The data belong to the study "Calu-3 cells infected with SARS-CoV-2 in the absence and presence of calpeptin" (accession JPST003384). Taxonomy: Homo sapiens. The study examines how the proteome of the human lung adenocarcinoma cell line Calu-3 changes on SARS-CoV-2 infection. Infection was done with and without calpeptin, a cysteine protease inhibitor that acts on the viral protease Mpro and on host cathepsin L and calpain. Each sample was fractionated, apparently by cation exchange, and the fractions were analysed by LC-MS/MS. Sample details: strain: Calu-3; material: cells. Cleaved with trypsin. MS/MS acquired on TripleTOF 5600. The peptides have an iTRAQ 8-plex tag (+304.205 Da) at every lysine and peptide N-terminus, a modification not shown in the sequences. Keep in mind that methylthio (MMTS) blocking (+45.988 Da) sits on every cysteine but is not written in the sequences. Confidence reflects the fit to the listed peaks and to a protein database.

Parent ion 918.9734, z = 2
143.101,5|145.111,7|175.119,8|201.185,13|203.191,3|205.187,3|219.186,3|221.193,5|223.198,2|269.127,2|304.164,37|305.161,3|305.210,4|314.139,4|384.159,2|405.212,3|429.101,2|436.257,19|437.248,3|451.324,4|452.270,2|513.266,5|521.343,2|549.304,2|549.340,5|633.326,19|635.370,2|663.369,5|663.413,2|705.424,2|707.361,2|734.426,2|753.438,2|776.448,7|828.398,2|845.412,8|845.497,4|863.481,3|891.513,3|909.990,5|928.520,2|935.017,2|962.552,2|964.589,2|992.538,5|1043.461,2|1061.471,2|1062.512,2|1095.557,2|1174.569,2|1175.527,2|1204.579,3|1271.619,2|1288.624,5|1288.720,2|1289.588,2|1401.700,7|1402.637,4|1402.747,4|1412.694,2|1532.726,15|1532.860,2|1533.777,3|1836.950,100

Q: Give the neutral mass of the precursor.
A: 1835.932 Da, from (m/z − 1.00728) × 2.

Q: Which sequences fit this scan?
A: MINLSEPDTIDER
Match confidence: 99%
Competing matches: nothing close

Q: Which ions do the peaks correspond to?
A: y1 = 175.119; y2 = 304.164; SEP internal = 314.139; b1 = 436.257; a2 = 521.343; b2 = 549.340; y5 = 633.326; b3 = 663.369; y7 = 845.412; b5-H2O = 845.497; b5 = 863.481; b6 = 992.538; y9-H2O = 1043.461; y9 = 1061.471; y10 = 1174.569; y11 = 1288.624; y12 = 1401.700; b11 = 1533.777; precursor = 1836.950

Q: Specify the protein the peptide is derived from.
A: Plastin-1 (PLS1, Q14651), residues 168 to 180.

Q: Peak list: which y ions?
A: y1, y2, y5, y7, y9, y10, y11 and y12.

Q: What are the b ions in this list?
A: b1, b2, b3, b5, b6 and b11.